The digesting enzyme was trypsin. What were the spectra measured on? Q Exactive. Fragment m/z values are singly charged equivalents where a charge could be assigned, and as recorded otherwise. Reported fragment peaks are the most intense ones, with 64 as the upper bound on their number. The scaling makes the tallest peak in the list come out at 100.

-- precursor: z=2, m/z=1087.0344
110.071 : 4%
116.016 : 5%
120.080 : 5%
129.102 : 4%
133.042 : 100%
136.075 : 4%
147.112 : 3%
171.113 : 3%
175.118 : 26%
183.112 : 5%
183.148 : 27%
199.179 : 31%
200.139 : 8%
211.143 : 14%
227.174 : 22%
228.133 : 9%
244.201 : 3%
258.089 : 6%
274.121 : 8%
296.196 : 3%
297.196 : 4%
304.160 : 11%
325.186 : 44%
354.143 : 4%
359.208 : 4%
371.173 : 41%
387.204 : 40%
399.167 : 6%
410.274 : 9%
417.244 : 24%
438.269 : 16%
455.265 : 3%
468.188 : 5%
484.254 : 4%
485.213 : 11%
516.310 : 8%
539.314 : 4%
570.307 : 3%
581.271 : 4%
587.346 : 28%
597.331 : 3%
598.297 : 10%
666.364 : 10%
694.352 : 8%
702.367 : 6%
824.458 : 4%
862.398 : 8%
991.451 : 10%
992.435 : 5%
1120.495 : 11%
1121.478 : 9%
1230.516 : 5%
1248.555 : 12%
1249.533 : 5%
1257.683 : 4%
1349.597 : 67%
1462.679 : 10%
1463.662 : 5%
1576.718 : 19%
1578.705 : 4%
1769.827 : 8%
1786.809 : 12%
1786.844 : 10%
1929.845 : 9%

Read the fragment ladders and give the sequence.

In neutral form, the 2+ precursor at m/z 1087.0344 has a mass of 2172.054 Da.

y ladder (C-terminus first), start = water + proton (19.018):
y1 175.118: +156.100 = R
y2 304.160: +129.042 = E
y3 417.244: +113.084 = L/I
y4 516.310: +99.066 = V
y5 587.346: +71.036 = A
y6 702.367: +115.021 = D
y7 862.398: +160.031 = C(+57.02)
y8 991.451: +129.053 = E
y9 1120.495: +129.044 = E
y10 1248.555: +128.060 = Q
y11 1349.597: +101.042 = T
y12 1462.679: +113.082 = L/I
y13 1576.718: +114.039 = N
y15 1786.844: +210.126 = possibly L/I + P
From the last y ion up to MH+: 386.22 = a gap (residues unknown)

b-ion ladder, read starting at the N-terminus, from a single proton (1.007):
b2 227.174: +226.167 = tentatively L/I + L/I
b3 387.204: +160.030 = C(+57.02)
b4 484.254: +97.050 = P
b5 597.331: +113.077 = L/I
b7 824.458: +227.127 = possibly A + R, or L/I + N, or Q + V

Combined: (226.167 Da)C[Carbamidomethyl]PLNLTQEEC[Carbamidomethyl]DAVLER. These steps give only the mass of each gap. Leu and Ile weigh the same, so both are written L.

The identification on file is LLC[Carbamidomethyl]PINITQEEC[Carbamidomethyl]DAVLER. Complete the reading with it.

226.167 = LL (calculated 226.168)
Calculated mass 2172.055 Da; observed 2172.054 Da.

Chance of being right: 99%
Labelled peaks: {"133.04": "Imm-C(cam)", "171.11": "int. AV", "175.12": "y1", "183.15": "int. PI-CO", "199.18": "a2", "200.14": "int. IN-CO", "211.14": "int. PI", "227.17": "b2", "228.13": "int. IN", "258.09": "int. C[Carbamidomethyl]P", "274.12": "int. LC[Carbamidomethyl]", "304.16": "y2", "325.19": "int. PIN", "359.21": "a3", "371.17": "int. LC[Carbamidomethyl]P", "387.20": "b3", "417.24": "y3", "438.27": "int. PINI", "484.25": "b4", "485.21": "int. C[Carbamidomethyl]PIN", "516.31": "y4", "539.31": "int. PINIT", "587.35": "y5", "597.33": "b5", "694.35": "b6-NH3", "702.37": "y6", "824.46": "b7", "862.40": "y7", "991.45": "y8", "1120.50": "y9", "1230.52": "y10-H2O", "1248.56": "y10", "1349.60": "y11", "1462.68": "y12", "1576.72": "y13", "1769.83": "y15-NH3", "1786.84": "y15", "1929.85": "y16-NH3"}